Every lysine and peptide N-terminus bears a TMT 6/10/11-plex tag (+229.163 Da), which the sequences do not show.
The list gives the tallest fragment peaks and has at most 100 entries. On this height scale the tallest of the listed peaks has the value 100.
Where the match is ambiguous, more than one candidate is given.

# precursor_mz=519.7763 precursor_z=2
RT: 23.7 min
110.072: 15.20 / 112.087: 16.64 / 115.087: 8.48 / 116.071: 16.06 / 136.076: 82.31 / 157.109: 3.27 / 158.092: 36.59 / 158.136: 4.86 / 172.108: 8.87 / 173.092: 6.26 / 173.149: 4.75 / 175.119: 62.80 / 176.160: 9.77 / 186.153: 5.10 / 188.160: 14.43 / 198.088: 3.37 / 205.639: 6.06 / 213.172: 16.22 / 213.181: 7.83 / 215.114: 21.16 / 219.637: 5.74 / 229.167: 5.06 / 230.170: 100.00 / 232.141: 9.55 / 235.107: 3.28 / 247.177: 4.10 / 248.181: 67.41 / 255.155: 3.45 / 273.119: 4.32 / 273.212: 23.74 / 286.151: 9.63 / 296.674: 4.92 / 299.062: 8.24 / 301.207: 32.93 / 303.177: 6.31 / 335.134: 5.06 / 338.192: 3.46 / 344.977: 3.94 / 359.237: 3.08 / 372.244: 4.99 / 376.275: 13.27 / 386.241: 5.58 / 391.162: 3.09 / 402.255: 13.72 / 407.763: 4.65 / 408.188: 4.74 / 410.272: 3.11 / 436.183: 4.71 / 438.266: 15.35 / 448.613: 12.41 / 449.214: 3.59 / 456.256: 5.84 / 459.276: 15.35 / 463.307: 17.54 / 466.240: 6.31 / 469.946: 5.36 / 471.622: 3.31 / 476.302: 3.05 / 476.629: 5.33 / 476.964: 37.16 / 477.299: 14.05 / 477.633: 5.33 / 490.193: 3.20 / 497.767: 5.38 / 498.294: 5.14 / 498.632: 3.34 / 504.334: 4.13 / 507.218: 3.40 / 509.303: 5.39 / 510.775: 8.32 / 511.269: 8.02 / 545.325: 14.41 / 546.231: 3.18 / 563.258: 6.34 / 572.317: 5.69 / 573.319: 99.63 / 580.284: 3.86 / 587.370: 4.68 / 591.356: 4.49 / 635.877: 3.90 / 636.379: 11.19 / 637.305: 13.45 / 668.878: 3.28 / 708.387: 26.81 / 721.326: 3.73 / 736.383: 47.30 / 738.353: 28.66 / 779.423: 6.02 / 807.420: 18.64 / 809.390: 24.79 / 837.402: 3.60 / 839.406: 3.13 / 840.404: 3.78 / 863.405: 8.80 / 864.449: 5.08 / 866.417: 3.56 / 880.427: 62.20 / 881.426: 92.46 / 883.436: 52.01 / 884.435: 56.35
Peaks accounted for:
y1: 175.119
y2: 232.141
y3: 303.177
y4: 466.240
y5: 580.284
y6: 637.305
y7: 738.353
b1: 301.207
b2: 402.255
b3: 459.276
b4: 573.319
b5: 736.383
b6: 807.420
b7: 864.449
y1-H2O: 157.109
y1-NH3: 158.092
y2-NH3: 215.114
y3-NH3: 286.151
y4-NH3: 449.214
y5-NH3: 563.258
y7-NH3: 721.326
a1: 273.212
a4: 545.325
a5: 708.387
a6: 779.423
parent-H2O^2: 510.775
parent-NH3^2: 511.269
internal TGN: 273.119
internal GNY: 335.134
internal TGNY: 436.183
imm R-NH3: 112.087
imm Y: 136.076
tag ion: 230.170
Peptide call: ATGNYAGR
Confidence: very high, 99%
Not ruled out: none
Explained intensity: 49%
Bonds covered: 7 of 7
Taxon: Equus caballus
Measured neutral mass: 1037.538 Da
Residues whose order the peaks leave open: none

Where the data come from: Source organism: Equus caballus. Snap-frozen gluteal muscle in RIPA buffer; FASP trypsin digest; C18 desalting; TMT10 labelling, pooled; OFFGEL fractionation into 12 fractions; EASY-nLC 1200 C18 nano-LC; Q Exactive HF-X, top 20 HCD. Peptides were generated by digestion with trypsin.